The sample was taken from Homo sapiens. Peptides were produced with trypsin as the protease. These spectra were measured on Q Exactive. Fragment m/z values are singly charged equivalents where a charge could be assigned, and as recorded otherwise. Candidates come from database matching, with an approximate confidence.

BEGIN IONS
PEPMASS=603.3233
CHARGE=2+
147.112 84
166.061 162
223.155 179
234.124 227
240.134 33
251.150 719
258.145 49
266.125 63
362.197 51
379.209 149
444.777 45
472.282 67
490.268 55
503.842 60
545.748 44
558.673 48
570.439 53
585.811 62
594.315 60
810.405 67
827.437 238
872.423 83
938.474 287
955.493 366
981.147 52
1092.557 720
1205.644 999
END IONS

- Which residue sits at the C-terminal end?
  It is lysine (K).

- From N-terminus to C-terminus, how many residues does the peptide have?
  Its length is 10 residues.

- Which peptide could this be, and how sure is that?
  LHQSLHQSQK 0.99

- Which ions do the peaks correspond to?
  y1 147.112 | y4 490.268 | y7 827.437 | y8 955.493 | y9 1092.557 | b2 251.150 | b3 379.209 | y2-17 258.145 | y7-17 810.405 | y8-17 938.474 | a2 223.155 | precursor-18(2+) 594.315 | precursor 1205.644 | internal HQ 266.125